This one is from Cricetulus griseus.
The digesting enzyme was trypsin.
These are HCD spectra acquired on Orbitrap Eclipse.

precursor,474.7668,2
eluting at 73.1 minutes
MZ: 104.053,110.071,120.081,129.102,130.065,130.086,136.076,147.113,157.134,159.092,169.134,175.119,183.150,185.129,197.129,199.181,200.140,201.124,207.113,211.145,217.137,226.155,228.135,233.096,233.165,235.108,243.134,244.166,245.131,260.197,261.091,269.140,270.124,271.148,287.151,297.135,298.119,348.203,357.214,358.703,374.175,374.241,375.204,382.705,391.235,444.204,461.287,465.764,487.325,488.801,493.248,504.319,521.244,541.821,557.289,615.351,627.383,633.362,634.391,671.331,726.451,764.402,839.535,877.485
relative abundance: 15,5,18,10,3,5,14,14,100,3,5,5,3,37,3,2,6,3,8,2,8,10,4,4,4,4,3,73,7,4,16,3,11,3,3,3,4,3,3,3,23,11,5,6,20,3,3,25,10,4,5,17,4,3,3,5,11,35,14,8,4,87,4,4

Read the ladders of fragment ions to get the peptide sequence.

A precursor at m/z 474.7668 with charge 2+ means a neutral mass of 947.519 Da.

The y ions, taken from the C-terminus, build up from water plus a proton (19.018):
y1 147.113: +128.095 = K
y2 244.166: +97.053 = P
y3 391.235: +147.069 = F
y4 504.319: +113.084 = L/I
y5 633.362: +129.043 = E
y6 764.402: +131.040 = M
y7 877.485: +113.083 = L/I
Delta (MH+ - last y): 71.04 = A

Result: ALMELFPK, 947.515 Da (calculated). Note that the steps do not separate L from I.

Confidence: confident
Annotation: immonium M = 104.053 | immonium F = 120.081 | y1-H2O = 129.102 | y1-NH3 = 130.086 | y1 = 147.113 | a2 = 157.134 | b2 = 185.129 | LM-CO internal = 217.137 | y2-H2O = 226.155 | ME-CO internal = 233.096 | EL internal = 243.134 | y2 = 244.166 | LM internal = 245.131 | ME internal = 261.091 | LME internal = 374.175 | y6 2+ = 382.705 | y3 = 391.235 | precursor-H2O 2+ = 465.764 | y4 = 504.319 | MELF internal = 521.244 | y5-H2O = 615.351 | y5 = 633.362 | y6 = 764.402 | y7 = 877.485